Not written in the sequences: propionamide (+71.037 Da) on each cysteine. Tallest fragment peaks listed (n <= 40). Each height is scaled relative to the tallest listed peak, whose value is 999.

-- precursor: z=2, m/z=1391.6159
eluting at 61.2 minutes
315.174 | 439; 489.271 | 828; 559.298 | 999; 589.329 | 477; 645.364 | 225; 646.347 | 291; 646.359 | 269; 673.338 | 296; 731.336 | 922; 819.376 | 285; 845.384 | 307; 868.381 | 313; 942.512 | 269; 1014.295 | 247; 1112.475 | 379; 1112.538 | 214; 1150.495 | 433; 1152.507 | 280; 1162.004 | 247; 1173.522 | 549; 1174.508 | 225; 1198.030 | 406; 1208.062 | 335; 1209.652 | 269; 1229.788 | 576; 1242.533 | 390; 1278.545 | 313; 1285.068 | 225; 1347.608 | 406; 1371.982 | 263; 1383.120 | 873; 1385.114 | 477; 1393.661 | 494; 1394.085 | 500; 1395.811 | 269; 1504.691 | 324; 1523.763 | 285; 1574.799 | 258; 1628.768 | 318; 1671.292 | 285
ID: LTCAVGDGGNDVSMIQESDCGVGVEGK (fairly confident)
Modified residues: only the fixed ones
Molecular formula: C111H184N32O45S3
Monoisotopic mass: 2781.2255 Da
Precursor error: -3.0 ppm
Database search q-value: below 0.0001
Order taken from the database: L1-A4, G6-D7, N10-V12, S13-I15, E17-C20, G21-V22, G23-K27
Fragment assignments: y(5) at 489.271; b(5) at 559.298; y(7) at 645.364; b(7) at 731.336; b(9) at 845.384; y(22)++ at 1112.475; y(11) at 1150.495; y(23)++ at 1162.004; b(12) at 1173.522; b(13)-H2O at 1242.533; y(12) at 1278.545; parent-NH3++ at 1383.120; b(15) at 1504.691

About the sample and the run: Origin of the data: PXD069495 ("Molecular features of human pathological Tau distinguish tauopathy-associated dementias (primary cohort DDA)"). The material is from Homo sapiens. Conditions of this sample: material: cerebral cortex; clinical group: chronic traumatic encephalopathy; extract: sarkosyl-insoluble fraction. Digested with trypsin. For these measurements the instrument was timsTOF Pro.